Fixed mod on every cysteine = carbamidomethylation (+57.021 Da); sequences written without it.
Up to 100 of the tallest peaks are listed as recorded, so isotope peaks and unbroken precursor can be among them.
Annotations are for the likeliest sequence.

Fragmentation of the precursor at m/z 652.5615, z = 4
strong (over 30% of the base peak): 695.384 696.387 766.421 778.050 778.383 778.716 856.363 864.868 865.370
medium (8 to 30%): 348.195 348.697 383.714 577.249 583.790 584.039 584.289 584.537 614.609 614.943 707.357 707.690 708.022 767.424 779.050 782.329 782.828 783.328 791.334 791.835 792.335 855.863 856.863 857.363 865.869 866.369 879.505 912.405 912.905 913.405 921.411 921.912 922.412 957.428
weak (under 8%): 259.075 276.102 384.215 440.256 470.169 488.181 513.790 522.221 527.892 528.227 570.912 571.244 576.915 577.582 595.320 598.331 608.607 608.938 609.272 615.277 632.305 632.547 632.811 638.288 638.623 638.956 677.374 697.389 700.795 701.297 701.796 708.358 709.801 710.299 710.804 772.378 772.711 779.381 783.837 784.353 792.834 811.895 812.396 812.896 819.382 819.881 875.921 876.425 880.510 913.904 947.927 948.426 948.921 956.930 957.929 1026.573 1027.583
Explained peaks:
ion	m/z
y6	598.33
y7 +P	695.38
y7 2+	348.20
y8 +A	766.42
y8 2+	383.71
y9 +I	879.51
y9 2+	440.26
y10 +F	1026.57
y10 2+	513.79
y11 2+ +Y	595.32
y14 2+ +CCL	811.90
y15 2+ +Q	875.92
y15 3+	584.29
y18 3+ +NRV	707.36
y20 3+ +PD	778.05
y20 4+	583.79
b2 +QM[+15.9949]	276.10
b4 +PD	488.18
b11 2+	709.80
b12 2+ +Y	791.33
b13 2+ +F	864.87
b14 2+ +I	921.41
b15 2+ +A	956.93
y7-H2O	677.37
b2-NH3	259.08
b4-H2O	470.17
b11-H2O 2+	700.80
b12-H2O 2+	782.33
b12-NH3 2+	782.83
b13-H2O 2+	855.86
b13-NH3 2+	856.36
b14-H2O 2+	912.41
b14-NH3 2+	912.91
b15-H2O 2+	947.93
y7 2+ iso1	348.70
y8 2+ iso1	384.22
y20 4+ iso1	584.04
y7 iso1	696.39
y7 iso2	697.39
b11-H2O 2+ iso1	701.30
b11-H2O 2+ iso2	701.80
y18 3+ iso1	707.69
y18 3+ iso2	708.02
y18 3+ iso3	708.36
b11 2+ iso1	710.30
b11 2+ iso2	710.80
y8 iso1	767.42
y20 3+ iso1	778.38
y20 3+ iso2	778.72
y20 3+ iso3	779.05
b12-NH3 2+ iso1	783.33
b12 2+ iso1	791.84
b12 2+ iso2	792.34
b12 2+ iso3	792.83
y14 2+ iso1	812.40
y14 2+ iso2	812.90
b13-NH3 2+ iso1	856.86
b13-NH3 2+ iso2	857.36
b13 2+ iso1	865.37
b13 2+ iso2	865.87
b13 2+ iso3	866.37
y15 2+ iso1	876.43
y9 iso1	880.51
b14-NH3 2+ iso1	913.41
b14-NH3 2+ iso2	913.90
b14 2+ iso1	921.91
b14 2+ iso2	922.41
b15-H2O 2+ iso1	948.43
b15-H2O 2+ iso2	948.92
b15 2+ iso1	957.43
b15 2+ iso2	957.93
y10 iso1	1027.58
Rank 1: QM[+15.9949]PDNRVQCCLYFIAPSGHGLK (99%)
Mods: oxidation on M2 | Monoisotopic mass: 2606.2192 Da | Matched intensity: 88% | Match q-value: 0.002 | Precursor neutral mass: 2606.217 Da

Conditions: In terms of species, the sample is from Mus musculus. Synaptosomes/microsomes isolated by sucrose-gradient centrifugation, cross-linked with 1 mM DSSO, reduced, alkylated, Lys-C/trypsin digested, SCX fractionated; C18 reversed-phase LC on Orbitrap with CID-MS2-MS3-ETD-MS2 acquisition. Peptides were generated by digestion with trypsin. The spectra come from LTQ Orbitrap Elite, and fragmentation was by CID.